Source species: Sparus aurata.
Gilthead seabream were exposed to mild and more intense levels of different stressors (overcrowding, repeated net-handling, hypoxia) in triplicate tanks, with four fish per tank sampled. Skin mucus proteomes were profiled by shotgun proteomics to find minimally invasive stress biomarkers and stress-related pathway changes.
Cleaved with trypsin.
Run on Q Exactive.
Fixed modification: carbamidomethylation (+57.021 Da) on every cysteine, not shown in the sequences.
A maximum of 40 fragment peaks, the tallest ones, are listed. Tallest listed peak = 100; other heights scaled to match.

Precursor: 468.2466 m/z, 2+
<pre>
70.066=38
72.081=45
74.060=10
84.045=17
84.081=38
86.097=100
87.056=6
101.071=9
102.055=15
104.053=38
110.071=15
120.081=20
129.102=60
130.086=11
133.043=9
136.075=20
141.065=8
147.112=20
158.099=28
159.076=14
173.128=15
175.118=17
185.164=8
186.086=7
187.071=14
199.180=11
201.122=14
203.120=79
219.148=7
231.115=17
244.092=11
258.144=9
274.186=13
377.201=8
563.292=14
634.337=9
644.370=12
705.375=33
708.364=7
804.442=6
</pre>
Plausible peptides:
* MVASGLTEK (confidence 99%)
Elemental formula: C39H70N10O14S | Mass error: -0.8 ppm | Bond coverage: 5 of 8 | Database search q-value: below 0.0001 | Protein match: ATP-binding cassette sub-family F member 2 (ABCF2, A0A671YEQ8) | Neutral mass: 934.479 Da | Order not fixed by the main ion series: S4-L6, T7-E8
Marked peaks: 72.081: Imm-V; 74.060: Imm-T; 84.045: Imm-E-18; 84.081: Imm-K-17; 86.097: Imm-L/I; 102.055: Imm-E; 104.053: Imm-M; 129.102: y1-18; 130.086: y1-17; 141.065: internal AS-18; 147.112: y1; 159.076: internal AS; 203.120: a2; 231.115: b2; 258.144: y2-18; 377.201: y3; 634.337: y6; 705.375: y7; 804.442: y8